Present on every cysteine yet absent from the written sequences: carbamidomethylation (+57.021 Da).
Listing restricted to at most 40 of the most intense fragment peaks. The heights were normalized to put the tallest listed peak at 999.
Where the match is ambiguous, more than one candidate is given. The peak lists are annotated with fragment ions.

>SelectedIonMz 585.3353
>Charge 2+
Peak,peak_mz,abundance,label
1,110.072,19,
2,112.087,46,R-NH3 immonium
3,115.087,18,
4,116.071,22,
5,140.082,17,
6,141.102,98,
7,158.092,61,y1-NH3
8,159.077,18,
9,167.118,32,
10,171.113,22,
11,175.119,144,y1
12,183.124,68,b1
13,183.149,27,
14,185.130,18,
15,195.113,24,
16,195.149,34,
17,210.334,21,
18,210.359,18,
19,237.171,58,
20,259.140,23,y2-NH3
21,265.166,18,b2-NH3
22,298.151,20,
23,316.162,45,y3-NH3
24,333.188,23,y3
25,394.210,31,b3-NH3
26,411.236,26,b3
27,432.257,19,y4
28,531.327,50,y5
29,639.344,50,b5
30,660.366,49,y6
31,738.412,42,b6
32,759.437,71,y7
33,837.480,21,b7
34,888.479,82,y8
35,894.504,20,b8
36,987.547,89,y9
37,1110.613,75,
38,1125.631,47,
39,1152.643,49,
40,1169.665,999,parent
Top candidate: [Delta:H(2)C(2)]-RVEVEVVGTR - highly likely
Calculated monoisotopic mass: 1168.6564 Da; Intensity explained: 76%; Taxon: Cupriavidus necator; Observed mass: 1168.656 Da; Order not fixed by the main ion series: none

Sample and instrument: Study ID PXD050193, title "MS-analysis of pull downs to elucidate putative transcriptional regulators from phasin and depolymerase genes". Taxon: Cupriavidus necator H16. Conditions of this sample: strain: Re2058/pCB113 (derived from H16); material: promoter pull-down eluate from crude protein extract; medium: mineral salts medium with canola oil and urea; treatment: promoter DNA pull-down. The peptides result from digestion with trypsin. Instrument: Q Exactive HF. Fragment m/z values are singly charged equivalents where a charge could be assigned, and as recorded otherwise.